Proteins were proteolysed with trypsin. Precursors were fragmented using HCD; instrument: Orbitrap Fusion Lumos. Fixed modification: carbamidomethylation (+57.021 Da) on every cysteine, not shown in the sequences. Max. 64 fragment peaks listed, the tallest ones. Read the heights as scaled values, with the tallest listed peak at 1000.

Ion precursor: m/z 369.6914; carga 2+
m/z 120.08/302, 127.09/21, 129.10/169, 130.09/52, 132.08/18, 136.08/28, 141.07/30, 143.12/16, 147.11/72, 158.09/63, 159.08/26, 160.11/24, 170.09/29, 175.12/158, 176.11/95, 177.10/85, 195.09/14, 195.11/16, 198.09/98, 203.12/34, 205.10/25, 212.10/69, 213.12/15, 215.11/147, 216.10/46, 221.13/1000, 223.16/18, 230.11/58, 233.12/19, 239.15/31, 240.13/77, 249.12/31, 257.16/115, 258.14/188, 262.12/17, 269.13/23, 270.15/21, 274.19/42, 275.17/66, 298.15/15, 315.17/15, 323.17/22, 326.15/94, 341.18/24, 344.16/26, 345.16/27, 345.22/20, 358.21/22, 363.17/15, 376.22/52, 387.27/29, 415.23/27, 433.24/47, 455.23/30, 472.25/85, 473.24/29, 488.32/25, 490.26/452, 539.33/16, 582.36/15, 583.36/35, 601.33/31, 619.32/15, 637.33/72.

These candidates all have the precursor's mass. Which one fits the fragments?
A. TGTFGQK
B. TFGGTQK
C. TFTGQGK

Option: B; peptide: TFGGTQK. The number of matched b and y ions is 5 for A, 8 for B and 5 for C.

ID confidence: confident
Assignments: 120.08 = imm. F, 129.10 = y1-18, 130.09 = y1-17, 141.07 = internal GT-18, 147.11 = y1, 159.08 = internal GT, 177.10 = internal FG-28, 198.09 = internal GGT-18, 205.10 = internal FG, 212.10 = internal TQ-18, 216.10 = internal GGT, 221.13 = a2, 230.11 = internal TQ, 249.12 = b2, 257.16 = y2-18, 258.14 = y2-17, 262.12 = internal FGG, 275.17 = y2, 344.16 = internal GGTQ, 345.16 = b4-18, 358.21 = y3-18, 363.17 = b4, 376.22 = y3, 415.23 = y4-18, 433.24 = y4, 472.25 = y5-18, 473.24 = y5-17, 490.26 = y5, 619.32 = y6-18, 637.33 = y6